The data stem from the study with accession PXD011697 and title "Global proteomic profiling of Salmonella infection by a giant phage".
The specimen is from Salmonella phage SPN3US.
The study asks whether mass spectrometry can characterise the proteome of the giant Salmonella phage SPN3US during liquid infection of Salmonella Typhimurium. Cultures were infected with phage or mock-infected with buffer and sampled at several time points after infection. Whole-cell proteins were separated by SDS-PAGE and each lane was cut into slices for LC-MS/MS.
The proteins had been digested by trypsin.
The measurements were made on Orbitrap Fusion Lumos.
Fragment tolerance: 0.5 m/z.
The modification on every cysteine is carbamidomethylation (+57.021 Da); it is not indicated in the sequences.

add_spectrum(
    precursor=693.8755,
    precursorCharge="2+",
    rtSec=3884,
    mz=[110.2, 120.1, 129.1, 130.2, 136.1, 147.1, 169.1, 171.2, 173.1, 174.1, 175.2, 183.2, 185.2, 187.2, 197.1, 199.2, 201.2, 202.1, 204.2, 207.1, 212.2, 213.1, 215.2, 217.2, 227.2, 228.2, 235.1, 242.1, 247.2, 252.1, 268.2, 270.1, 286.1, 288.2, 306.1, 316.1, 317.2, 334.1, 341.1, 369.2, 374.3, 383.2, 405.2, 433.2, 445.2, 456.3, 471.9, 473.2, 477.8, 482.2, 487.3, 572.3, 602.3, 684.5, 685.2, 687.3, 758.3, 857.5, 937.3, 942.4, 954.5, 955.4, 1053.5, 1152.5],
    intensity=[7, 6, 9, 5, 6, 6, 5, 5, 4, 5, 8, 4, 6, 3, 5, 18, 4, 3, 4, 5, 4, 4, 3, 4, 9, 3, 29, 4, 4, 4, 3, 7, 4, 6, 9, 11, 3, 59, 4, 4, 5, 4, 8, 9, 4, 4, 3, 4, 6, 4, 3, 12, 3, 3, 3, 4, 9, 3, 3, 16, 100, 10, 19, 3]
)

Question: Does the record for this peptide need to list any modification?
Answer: Yes. On the peptide: oxidation on M1.

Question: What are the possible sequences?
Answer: M[Oxidation]SVVPVADVLQGR
How sure: 0.99

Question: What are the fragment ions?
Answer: 175.2: y1, 473.2: y4, 572.3: y5, 687.3: y6, 758.3: y7, 857.5: y8, 954.5: y9, 477.8: y9++, 1053.5: y10, 1152.5: y11, 235.1: b2, 334.1: b3, 433.2: b4, 456.3: y4-NH3, 217.2: b2-H2O, 316.1: b3-H2O, 120.1: a1, 207.1: a2, 306.1: a3, 405.2: a4, 955.4: y9 13C

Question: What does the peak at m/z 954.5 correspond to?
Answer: Peak m/z 954.5 -> y9: the last 9 residues (PVADVLQGR), charge 1+.

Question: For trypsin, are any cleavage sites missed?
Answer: No, none.